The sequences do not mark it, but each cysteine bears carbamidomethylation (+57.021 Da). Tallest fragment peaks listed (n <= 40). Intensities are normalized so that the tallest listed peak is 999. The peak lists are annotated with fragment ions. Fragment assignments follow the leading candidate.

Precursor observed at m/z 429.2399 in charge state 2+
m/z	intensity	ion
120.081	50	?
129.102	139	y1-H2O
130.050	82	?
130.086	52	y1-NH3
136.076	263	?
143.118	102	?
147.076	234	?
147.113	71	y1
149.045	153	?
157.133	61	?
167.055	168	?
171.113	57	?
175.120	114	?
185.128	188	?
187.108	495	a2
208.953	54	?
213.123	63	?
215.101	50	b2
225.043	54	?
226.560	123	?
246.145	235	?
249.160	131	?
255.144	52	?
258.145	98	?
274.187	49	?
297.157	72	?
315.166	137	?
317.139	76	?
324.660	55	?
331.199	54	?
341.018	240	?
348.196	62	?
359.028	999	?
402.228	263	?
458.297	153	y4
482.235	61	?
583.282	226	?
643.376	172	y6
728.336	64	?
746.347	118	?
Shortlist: {"DVGQPTIK": 0.45, "other": 0.55}
Neutral mass: 856.465 Da

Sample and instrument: Species sampled: Fervidobacterium pennivorans DSM 9078. Cleaved with trypsin. The mass spectrometer was Orbitrap Exploris 480.